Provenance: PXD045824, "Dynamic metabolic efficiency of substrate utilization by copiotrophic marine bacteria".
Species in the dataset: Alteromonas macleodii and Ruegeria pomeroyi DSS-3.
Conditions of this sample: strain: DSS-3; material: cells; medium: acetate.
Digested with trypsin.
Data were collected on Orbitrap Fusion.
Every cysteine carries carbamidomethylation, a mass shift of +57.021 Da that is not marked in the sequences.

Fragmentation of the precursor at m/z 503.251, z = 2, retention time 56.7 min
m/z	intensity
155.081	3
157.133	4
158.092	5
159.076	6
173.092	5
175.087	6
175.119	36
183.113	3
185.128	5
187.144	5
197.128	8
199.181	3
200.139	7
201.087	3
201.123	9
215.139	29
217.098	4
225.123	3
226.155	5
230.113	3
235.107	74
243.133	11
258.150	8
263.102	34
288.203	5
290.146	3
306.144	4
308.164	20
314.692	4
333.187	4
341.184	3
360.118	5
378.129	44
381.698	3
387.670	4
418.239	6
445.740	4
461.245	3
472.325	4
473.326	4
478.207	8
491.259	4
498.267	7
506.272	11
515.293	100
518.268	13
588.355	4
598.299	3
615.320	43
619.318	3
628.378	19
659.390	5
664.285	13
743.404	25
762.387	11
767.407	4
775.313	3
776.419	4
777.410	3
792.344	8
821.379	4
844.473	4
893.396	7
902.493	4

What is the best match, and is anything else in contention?
DFDIPKDR, high

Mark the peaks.
y1-NH3+ (158.09), y1+ (175.12), internal PK (226.16), a2+ (235.11), y4++ (258.15), b2+ (263.10), y2+ (290.15), y5++ (314.69), internal PKD (341.18), b3-H2O+ (360.12), b3+ (378.13), y3+ (418.24), y7++ (445.74), y4-NH3+ (498.27), y4+ (515.29), y5+ (628.38), y6+ (743.40)

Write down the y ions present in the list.
y1, y2, y3, y4, y5, y6 and y7.

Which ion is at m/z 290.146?
The ion y2+ accounts for m/z 290.146: the last 2 residues (DR), charge 1+.

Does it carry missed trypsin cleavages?
Number missed: 1, directly after K6.